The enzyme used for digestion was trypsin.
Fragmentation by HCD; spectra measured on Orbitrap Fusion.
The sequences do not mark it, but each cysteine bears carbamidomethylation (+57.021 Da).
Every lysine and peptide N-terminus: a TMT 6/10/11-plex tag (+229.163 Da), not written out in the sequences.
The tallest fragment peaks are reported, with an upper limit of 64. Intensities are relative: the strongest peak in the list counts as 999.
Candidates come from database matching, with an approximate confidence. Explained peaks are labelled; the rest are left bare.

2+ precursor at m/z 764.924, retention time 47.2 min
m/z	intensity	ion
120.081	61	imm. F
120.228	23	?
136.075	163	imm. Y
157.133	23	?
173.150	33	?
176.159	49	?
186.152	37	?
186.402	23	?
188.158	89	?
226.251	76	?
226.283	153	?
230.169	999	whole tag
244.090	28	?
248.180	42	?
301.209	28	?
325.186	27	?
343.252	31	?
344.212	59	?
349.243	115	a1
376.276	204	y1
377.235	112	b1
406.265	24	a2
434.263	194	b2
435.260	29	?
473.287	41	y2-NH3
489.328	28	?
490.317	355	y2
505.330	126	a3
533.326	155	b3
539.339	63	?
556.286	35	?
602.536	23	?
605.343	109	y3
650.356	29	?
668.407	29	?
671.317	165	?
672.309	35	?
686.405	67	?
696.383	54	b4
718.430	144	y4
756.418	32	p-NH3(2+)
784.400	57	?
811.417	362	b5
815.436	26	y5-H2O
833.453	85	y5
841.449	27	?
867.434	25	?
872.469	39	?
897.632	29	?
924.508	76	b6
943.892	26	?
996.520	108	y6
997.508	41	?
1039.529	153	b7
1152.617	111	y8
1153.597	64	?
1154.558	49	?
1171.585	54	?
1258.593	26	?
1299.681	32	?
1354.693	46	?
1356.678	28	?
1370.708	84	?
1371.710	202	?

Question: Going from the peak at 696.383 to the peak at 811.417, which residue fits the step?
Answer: A residue mass of 115.027, that of aspartate (D), matches the observed gap of 115.034.

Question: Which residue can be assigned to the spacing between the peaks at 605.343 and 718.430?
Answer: It works out to 113.087, which fits leucine or isoleucine (L/I) (residue mass 113.084).

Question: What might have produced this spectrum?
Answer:
- FGVYDIDNK	0.99

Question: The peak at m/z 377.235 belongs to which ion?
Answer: m/z 377.235 corresponds to b1, i.e. the first residue (F), charge 1+.

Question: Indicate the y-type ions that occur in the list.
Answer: y1, y2, y3, y4, y5, y6 and y8.

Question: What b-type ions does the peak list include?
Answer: b1, b2, b3, b4, b5, b6 and b7.

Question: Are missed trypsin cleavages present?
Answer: Count: 0.